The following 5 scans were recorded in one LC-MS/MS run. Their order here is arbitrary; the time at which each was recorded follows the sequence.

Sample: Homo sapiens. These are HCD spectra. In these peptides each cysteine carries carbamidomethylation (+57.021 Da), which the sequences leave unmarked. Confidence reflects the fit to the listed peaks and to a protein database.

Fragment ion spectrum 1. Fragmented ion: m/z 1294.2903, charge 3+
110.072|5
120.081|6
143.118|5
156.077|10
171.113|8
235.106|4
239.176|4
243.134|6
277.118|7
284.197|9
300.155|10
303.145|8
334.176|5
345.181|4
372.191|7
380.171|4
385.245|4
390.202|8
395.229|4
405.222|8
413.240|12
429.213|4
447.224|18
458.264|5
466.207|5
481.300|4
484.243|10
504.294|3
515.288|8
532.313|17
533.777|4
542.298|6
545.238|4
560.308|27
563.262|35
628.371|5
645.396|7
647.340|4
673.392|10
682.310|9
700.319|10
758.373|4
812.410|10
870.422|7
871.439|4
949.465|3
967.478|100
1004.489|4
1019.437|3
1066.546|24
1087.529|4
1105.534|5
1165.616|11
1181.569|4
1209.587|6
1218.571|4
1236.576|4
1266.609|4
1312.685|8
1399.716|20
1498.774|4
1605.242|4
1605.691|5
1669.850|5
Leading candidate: LGIEFISEDTMLNGPSGSTDFGNVSFVVPGIHPYFH
Confidence: 0.99
Lower-ranked matches: n/a
Fragment ions:
- y1, 156.08
- y2, 303.15
- y3, 466.21
- y4, 563.26
- y5, 700.32
- y7, 870.42
- y8, 967.48
- y8^2, 484.24
- y9, 1066.55
- y9^2, 533.78
- y10, 1165.62
- y11, 1312.69
- y12, 1399.72
- y13, 1498.77
- y15, 1669.85
- y23^2, 1209.59
- y24^2, 1266.61
- b2, 171.11
- b3, 284.20
- b4, 413.24
- b5, 560.31
- b6, 673.39
- b9, 1004.49
- b10, 1105.53
- b11, 1236.58
- b4-H2O, 395.23
- b5-H2O, 542.30
- b10-H2O, 1087.53
- b11-H2O, 1218.57
- a2, 143.12
- a4, 385.25
- a5, 532.31
- a6, 645.40
- internal SF, 235.11
- internal IE, 243.13
- internal EF, 277.12
- internal GIE, 300.16
- internal VSF, 334.18
- internal IEF-H2O, 372.19
- internal IEF, 390.20
- internal PGIH, 405.22
- internal GIEF, 447.22
- immonium H, 110.07
- immonium F, 120.08
tR = 60.1 min

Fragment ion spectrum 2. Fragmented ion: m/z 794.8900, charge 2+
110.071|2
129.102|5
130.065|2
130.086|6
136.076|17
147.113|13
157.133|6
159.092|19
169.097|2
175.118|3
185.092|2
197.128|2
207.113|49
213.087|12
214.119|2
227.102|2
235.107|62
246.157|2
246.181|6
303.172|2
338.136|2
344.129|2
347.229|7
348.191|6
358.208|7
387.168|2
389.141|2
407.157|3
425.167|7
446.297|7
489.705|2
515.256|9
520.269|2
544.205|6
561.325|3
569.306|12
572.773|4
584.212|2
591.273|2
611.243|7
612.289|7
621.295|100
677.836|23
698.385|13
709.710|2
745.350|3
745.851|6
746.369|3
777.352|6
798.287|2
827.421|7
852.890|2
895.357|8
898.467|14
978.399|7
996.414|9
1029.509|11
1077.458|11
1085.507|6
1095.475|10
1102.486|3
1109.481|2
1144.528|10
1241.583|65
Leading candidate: AYLPDMAEHDVTVK
Confidence: 0.99
Lower-ranked matches: n/a
Fragment ions:
- y1, 147.11
- y2, 246.18
- y3, 347.23
- y4, 446.30
- y5, 561.33
- y6, 698.39
- y7, 827.42
- y8, 898.47
- y9, 1029.51
- y9^2, 515.26
- y10, 1144.53
- y10^2, 572.77
- y11, 1241.58
- y11^2, 621.30
- y12^2, 677.84
- b2, 235.11
- b3, 348.19
- y1-H2O, 129.10
- y1-NH3, 130.09
- y11-H2O^2, 612.29
- a2, 207.11
- internal PD-CO, 185.09
- internal PD, 213.09
- internal PDM, 344.13
- internal PDMAE, 544.21
- immonium H, 110.07
- immonium Y, 136.08
tR = 40.3 min

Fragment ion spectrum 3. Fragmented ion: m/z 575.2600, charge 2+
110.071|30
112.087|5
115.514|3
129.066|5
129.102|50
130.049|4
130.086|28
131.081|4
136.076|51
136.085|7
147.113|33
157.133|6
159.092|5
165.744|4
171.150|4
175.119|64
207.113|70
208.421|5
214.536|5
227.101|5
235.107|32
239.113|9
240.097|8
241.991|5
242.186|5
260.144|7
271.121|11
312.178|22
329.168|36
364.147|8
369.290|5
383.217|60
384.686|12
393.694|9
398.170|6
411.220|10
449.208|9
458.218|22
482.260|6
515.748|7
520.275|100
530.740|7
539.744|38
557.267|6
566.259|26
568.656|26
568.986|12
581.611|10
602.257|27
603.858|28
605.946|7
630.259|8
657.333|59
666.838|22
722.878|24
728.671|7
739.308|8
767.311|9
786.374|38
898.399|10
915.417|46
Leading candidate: AYEEHHAHR
Confidence: 0.90
Lower-ranked matches: n/a
Fragment ions:
- y1, 175.12
- y2, 312.18
- y3, 383.22
- y4, 520.28
- y5, 657.33
- y5^2, 329.17
- y6, 786.37
- y6^2, 393.69
- y7, 915.42
- y7^2, 458.22
- y8^2, 539.74
- b2, 235.11
- b3, 364.15
- b5, 630.26
- b6, 767.31
- y6-H2O^2, 384.69
- y7-NH3, 898.40
- y7-H2O^2, 449.21
- y8-H2O^2, 530.74
- a2, 207.11
- a5, 602.26
- p-H2O^2, 566.26
- immonium H, 110.07
- immonium R-NH3, 112.09
- immonium Y, 136.08
tR = 35.5 min

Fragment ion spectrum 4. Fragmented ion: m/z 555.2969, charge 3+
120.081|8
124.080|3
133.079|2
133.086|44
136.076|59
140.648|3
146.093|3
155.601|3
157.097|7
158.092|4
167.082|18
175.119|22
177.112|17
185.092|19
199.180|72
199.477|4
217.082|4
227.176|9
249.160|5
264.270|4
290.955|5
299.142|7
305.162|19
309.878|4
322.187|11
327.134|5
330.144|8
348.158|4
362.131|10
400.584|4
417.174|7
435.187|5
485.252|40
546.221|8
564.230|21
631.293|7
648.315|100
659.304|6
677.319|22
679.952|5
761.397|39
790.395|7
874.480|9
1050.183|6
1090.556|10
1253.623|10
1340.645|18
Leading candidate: IIPSYSELIYYFR
Confidence: 0.99
Lower-ranked matches: n/a
Fragment ions:
- y1, 175.12
- y2, 322.19
- y3, 485.25
- y4, 648.32
- y5, 761.40
- y6, 874.48
- y8, 1090.56
- y9, 1253.62
- y10, 1340.65
- b2, 227.18
- b7, 790.40
- y1-NH3, 158.09
- y2-NH3, 305.16
- y4-NH3, 631.29
- a2, 199.18
- internal PS-CO, 157.10
- internal PS-H2O, 167.08
- internal PS, 185.09
- internal SE, 217.08
- internal YY, 327.13
- internal PSY-H2O, 330.14
- internal PSY, 348.16
- internal PSYS, 435.19
- internal PSYSE, 564.23
- internal PSYSEL, 677.32
- immonium F, 120.08
- immonium Y, 136.08
tR = 68.3 min

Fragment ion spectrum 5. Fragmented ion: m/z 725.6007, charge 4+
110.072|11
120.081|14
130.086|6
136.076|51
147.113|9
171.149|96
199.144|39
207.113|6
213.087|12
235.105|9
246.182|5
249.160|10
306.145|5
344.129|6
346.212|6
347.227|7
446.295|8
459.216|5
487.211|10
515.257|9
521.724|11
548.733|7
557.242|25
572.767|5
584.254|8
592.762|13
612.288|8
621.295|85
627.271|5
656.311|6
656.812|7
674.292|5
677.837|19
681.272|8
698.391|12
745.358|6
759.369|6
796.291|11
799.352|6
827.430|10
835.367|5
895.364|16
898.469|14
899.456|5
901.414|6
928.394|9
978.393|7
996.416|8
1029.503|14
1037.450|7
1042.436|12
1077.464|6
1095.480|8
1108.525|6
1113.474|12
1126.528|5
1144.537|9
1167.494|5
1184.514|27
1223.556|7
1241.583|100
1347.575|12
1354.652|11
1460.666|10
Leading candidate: VVFMAHPSQENAAYLPDMAEHDVTVK
Confidence: 0.99
Lower-ranked matches: n/a
Fragment ions:
- y1, 147.11
- y2, 246.18
- y3, 347.23
- y4, 446.30
- y6, 698.39
- y7, 827.43
- y8, 898.47
- y9, 1029.50
- y9^2, 515.26
- y10, 1144.54
- y10^2, 572.77
- y11, 1241.58
- y11^2, 621.30
- y12, 1354.65
- y12^2, 677.84
- y13^2, 759.37
- b2, 199.14
- b3, 346.21
- b10, 1126.53
- b12^2, 656.31
- y1-NH3, 130.09
- b10-H2O, 1108.53
- b11-NH3, 1223.56
- b11-NH3^2, 612.29
- a2, 171.15
- internal PD, 213.09
- internal AAY, 306.15
- internal PDM, 344.13
- internal FMAH, 487.21
- internal PSQENA, 627.27
- immonium H, 110.07
- immonium F, 120.08
- immonium Y, 136.08
- b12^2 M+1, 656.81
tR = 45.8 min